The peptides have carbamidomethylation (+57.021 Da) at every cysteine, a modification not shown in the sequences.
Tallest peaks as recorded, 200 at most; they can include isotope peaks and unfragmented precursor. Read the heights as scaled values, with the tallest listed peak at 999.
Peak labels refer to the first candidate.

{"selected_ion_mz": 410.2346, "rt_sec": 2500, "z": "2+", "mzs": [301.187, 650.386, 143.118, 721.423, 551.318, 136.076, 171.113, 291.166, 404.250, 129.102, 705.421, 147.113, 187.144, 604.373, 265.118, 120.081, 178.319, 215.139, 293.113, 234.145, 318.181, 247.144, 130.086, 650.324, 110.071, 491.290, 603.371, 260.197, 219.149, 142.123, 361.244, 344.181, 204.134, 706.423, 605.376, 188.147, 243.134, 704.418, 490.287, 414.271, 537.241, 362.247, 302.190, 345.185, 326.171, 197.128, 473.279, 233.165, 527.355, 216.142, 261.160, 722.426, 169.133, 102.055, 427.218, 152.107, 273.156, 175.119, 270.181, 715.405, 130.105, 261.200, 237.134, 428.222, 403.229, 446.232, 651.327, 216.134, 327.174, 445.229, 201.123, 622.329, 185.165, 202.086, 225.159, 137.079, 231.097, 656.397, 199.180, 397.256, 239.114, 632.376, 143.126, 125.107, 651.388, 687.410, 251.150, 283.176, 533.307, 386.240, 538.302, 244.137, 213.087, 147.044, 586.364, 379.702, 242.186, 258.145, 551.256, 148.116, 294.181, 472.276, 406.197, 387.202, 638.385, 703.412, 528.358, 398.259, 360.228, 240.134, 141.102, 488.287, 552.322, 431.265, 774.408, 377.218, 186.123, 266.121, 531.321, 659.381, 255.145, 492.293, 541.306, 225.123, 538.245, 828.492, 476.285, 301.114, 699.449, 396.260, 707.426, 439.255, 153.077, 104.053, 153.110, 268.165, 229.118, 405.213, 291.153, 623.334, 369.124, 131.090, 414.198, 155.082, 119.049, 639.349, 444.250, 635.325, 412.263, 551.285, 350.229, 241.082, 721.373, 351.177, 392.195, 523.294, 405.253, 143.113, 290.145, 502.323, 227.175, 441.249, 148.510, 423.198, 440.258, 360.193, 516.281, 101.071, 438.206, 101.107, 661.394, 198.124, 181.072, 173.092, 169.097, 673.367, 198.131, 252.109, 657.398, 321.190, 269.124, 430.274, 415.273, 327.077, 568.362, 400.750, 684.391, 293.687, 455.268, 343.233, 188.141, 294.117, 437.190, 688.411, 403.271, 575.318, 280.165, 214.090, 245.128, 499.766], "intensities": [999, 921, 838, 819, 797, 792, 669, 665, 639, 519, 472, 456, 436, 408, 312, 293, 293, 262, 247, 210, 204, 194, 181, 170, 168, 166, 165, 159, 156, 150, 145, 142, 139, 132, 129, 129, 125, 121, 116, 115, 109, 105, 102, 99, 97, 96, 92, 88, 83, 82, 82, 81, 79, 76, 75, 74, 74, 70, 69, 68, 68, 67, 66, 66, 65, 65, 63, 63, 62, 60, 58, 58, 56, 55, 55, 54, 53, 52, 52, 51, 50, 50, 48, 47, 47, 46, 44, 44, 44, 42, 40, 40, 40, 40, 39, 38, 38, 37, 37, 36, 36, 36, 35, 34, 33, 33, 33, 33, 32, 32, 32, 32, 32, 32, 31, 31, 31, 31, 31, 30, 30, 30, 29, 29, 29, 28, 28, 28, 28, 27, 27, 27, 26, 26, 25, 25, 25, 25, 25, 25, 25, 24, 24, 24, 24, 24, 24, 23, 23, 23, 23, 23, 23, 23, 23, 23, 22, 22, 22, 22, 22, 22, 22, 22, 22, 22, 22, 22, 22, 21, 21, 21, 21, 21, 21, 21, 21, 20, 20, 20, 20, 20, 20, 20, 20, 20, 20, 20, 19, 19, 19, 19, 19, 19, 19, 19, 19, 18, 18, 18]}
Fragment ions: K immonium 101.107, E immonium 102.055, y1-H2O 129.102, y1-NH3 130.086, y1-H2O isotope 130.105, y1-NH3 isotope 131.090, Y immonium 136.076, Y immonium isotope 137.079, y1 147.113, y1 isotope 148.116, y2-H2O 186.123, y2 204.134, a2 265.118, a2 isotope 266.121, int(LPG) 268.165, y3-H2O 283.176, b2 293.113, b2 isotope 294.117, y3 301.187, y3 isotope 302.190, y4-H2O 396.260, b3 406.197, y4 414.271, y4 isotope 415.273, y5 527.355, y5 isotope 528.358, y6-H2O 638.385, y6 656.397, y6 isotope 657.398
Likeliest peptide: YEILPGK - near certain, 99%
Formula: C39H62N8O11; Error: +1.0 ppm; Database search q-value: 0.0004; Observed mass: 818.455 Da; Stretches of unproven order: none

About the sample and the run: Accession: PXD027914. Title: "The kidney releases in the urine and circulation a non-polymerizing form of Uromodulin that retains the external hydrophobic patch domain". Sample details: organism: Homo sapiens; method: Orbitrap Fusion Lumos, trypsin digest, EThcD. The proteins underwent trypsin digestion. Fragmentation by HCD.